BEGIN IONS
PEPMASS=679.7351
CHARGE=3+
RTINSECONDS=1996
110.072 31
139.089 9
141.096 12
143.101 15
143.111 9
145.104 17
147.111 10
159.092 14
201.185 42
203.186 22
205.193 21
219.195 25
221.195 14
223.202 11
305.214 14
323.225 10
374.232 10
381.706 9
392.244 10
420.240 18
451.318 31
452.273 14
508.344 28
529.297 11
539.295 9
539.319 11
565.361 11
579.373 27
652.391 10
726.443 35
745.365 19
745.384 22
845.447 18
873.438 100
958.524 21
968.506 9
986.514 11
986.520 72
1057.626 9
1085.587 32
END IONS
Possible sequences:
1) [+304.2054]-SHTDQLVLIFAGK[+304.2054] | 0.99
Formula: C79[13C]14H153N23[15N]2O25
Calculated mass: 2036.1880 Da
Precursor mass error: -2.2 ppm
Matched intensity: 54%
Backbone bonds with an ion: 10 of 12
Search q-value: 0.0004
Protein match: Ubiquitin-like domain-containing protein (UBQLN1, A0ABI7WJ91)
Location: 71-83
Organism: Felis catus
Order not shown by the fragments: T3-D4
Fragment ions: 110.072 -> immonium H, 305.214 -> whole tag, 392.244 -> b1, 451.318 -> y1, 508.344 -> y2, 529.297 -> b2, 579.373 -> y3, 726.443 -> y4, 745.384 -> b4, 873.438 -> b5, 958.524 -> a6, 968.506 -> b6-H2O, 986.520 -> b6, 1085.587 -> b7

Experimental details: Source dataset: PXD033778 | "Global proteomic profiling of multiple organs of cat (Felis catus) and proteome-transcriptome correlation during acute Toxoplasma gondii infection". This one is from Felis catus. Experimental condition: time: 7 days post-infection. Digestion of the proteins employed trypsin. MS used: TripleTOF 5600.